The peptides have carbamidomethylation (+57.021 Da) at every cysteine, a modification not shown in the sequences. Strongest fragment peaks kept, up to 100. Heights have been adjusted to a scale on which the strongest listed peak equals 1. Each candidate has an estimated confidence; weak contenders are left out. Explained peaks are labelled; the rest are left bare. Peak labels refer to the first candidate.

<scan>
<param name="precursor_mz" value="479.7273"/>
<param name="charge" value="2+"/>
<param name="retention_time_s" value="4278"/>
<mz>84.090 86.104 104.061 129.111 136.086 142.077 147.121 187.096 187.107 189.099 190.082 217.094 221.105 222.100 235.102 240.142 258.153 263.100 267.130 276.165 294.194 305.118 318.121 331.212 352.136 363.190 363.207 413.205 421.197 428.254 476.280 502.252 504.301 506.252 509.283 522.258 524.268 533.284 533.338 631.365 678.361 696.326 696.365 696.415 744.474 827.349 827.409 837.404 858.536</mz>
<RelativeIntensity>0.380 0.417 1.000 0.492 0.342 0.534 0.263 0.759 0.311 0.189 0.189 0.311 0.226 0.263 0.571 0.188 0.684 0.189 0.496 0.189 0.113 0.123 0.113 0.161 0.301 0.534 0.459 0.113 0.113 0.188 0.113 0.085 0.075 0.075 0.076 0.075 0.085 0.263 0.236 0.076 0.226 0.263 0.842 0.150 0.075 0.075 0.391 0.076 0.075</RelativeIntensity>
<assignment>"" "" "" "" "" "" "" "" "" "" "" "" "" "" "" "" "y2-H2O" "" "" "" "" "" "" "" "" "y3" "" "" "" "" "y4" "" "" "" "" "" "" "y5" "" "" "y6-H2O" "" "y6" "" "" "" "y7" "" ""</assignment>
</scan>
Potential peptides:
1. MMYGISEK [firm]
Molecular formula: C41H67N9O13S2
Theoretical neutral mass: 957.4300 Da
Precursor mass error: +10.5 ppm
Share of listed intensity explained: 23%
Cleavages seen: 5 of 7
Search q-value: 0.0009
From protein: Small ribosomal subunit protein uS4 (rpsD, P56011)
Location: 65-72
Organism: Helicobacter pylori

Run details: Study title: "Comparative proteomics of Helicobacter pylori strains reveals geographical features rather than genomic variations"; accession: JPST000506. The sample was digested using trypsin.